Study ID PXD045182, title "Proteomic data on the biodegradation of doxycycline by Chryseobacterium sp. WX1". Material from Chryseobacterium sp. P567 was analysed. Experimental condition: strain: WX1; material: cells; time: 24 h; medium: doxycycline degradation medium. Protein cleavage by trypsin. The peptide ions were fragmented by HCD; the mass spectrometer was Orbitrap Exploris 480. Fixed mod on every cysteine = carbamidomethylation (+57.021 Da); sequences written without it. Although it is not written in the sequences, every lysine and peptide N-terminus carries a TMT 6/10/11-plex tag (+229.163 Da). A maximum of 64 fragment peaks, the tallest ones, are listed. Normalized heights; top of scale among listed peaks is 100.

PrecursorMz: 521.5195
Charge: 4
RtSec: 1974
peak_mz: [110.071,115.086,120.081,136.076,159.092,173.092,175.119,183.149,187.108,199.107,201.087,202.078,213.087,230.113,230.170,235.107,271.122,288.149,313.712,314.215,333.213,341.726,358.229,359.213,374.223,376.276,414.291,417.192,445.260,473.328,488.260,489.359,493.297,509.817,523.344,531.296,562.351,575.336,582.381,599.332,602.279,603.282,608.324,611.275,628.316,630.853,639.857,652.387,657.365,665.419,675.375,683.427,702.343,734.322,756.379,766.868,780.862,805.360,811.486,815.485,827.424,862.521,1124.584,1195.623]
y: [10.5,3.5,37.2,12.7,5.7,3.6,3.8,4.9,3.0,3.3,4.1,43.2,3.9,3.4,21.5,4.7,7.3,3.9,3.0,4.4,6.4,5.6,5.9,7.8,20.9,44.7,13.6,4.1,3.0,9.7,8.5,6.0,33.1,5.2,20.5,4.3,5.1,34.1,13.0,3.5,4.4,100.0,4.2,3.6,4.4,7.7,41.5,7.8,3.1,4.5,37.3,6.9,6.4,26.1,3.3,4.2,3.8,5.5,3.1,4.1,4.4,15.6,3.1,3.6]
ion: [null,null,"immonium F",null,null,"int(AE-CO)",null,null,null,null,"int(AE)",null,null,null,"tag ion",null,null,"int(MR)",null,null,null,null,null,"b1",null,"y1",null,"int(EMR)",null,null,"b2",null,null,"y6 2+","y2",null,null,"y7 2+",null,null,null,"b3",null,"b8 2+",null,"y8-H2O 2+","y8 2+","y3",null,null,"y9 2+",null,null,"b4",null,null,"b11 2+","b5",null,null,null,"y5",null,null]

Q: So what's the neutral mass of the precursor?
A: By the relation M = (m/z − 1.00728) × 4, M is 2082.049 Da.

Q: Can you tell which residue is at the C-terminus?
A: Lysine, i.e. K.

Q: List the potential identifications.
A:
#1 EEDMAEMRPIEFK (firm)

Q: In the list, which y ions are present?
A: y1, y2, y3, y5, y6, y7, y8 and y9.

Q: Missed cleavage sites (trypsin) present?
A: No missed sites.

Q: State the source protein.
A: S9 family peptidase (EG352_05895, A0AAD0YTY1, Chryseobacterium indologenes), residues 400 to 412 (other genes whose proteins hold it: 1).

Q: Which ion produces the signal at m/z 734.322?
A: Ion b4 is the peak at m/z 734.322: the first 4 residues (EEDM), charge 1+.